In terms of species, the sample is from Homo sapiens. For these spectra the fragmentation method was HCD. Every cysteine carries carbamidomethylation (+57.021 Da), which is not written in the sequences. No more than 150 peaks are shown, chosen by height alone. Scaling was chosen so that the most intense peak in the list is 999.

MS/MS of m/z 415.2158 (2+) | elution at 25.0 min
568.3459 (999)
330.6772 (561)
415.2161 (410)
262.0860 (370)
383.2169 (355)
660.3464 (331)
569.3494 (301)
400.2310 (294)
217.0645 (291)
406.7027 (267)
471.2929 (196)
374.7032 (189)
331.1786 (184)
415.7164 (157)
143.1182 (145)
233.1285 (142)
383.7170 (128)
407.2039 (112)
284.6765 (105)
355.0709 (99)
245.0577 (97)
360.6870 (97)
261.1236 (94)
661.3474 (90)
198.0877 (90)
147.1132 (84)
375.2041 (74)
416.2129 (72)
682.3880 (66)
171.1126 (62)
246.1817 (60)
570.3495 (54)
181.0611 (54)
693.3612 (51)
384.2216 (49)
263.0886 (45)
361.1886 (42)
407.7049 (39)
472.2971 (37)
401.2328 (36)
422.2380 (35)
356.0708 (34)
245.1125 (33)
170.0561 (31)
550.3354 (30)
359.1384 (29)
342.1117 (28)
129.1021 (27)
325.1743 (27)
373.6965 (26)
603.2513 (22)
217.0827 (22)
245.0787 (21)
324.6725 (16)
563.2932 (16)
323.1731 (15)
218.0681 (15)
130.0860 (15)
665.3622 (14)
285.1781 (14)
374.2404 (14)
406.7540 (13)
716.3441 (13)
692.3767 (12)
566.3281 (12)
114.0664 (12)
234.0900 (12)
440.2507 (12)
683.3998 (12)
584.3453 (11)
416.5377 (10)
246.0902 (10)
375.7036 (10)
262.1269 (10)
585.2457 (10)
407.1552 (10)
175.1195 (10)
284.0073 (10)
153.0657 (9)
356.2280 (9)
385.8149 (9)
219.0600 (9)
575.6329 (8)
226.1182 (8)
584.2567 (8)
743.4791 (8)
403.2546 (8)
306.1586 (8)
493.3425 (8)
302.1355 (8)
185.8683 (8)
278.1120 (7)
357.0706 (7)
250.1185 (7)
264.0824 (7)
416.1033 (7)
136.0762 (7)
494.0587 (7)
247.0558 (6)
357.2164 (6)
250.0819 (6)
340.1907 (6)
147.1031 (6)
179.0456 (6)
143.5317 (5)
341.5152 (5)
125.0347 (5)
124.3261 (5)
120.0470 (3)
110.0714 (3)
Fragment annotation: 147.1132 y1+; 246.1817 y2+; 374.2404 y3+; 471.2929 y4+; 568.3459 y5+; 284.6765 y5++; 682.3880 y6+; 262.0860 b2+; 359.1384 b3+; 129.1021 y1-H2O+; 130.0860 y1-NH3+; 356.2280 y3-H2O+; 357.2164 y3-NH3+; 665.3622 y6-NH3+; 198.0877 b2-CH4SO+; 245.0577 b2-NH3+; 342.1117 b3-NH3+; 120.0470 a1+; 234.0900 a2+; 383.2169 precursor-CH4SO++; 406.7027 precursor-NH3++; 415.2161 precursor++; 226.1182 internal PQ; 323.1731 internal PPQ; 422.2380 internal PPQV; 263.0886 b2+ iso1; 285.1781 y5++ iso1; 383.7170 precursor-CH4SO++ iso1; 384.2216 precursor-CH4SO++ iso2; 407.2039 precursor-NH3++ iso1; 407.7049 precursor-NH3++ iso2; 415.7164 precursor++ iso1; 472.2971 y4+ iso1; 569.3494 y5+ iso1; 570.3495 y5+ iso2
Candidate: M(+15.99)NPPQVK (0.99)
Molecular formula: C35H60N10O11S | Monoisotopic mass: 828.4164 Da | Mass error: +0.8 ppm | Cleavages seen: 6 of 6 | Precursor neutral mass: 828.417 Da